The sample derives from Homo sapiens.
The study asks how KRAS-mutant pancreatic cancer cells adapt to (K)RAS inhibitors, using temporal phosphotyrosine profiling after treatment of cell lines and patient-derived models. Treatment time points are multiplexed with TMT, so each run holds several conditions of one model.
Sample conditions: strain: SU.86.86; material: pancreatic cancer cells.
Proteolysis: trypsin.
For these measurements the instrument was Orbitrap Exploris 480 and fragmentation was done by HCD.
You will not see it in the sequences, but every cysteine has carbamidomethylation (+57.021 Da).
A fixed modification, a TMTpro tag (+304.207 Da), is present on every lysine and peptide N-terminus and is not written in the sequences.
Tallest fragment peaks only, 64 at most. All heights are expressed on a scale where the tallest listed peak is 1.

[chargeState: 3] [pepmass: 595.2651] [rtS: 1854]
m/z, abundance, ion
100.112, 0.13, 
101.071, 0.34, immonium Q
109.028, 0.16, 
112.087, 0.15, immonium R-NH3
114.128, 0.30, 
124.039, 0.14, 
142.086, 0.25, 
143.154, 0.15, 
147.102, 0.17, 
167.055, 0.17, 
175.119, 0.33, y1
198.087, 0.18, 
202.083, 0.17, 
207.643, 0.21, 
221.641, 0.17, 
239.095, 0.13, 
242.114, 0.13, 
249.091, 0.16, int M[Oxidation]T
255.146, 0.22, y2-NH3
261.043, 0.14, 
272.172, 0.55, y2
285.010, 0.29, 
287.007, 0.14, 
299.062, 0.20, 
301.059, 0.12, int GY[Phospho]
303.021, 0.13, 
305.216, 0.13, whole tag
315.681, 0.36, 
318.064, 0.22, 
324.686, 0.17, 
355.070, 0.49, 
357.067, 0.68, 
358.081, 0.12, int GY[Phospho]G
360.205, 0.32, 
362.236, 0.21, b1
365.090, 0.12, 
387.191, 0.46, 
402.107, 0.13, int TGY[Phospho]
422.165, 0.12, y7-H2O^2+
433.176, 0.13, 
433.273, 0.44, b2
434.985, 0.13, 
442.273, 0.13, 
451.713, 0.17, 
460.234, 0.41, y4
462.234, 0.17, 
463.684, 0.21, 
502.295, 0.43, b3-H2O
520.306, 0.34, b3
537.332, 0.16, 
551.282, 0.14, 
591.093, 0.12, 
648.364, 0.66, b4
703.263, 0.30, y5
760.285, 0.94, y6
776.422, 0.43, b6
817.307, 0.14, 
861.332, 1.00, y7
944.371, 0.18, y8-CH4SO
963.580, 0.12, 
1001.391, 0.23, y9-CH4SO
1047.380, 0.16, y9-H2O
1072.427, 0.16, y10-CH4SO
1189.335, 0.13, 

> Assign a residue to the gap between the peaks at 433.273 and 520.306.
A gap of 87.033 fits serine (S), residue mass 87.032.

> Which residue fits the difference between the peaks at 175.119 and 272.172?
The gap comes to 97.053. The residue that fits is proline (P), residue mass 97.053.

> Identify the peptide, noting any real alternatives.
GASQAGM[Oxidation]TGY[Phospho]GMPR, probability 0.99

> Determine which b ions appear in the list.
b1, b2, b3, b4 and b6.

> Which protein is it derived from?
Transgelin-2 (TAGLN2, P37802), residues 183 to 196 (other genes whose proteins hold it: 1).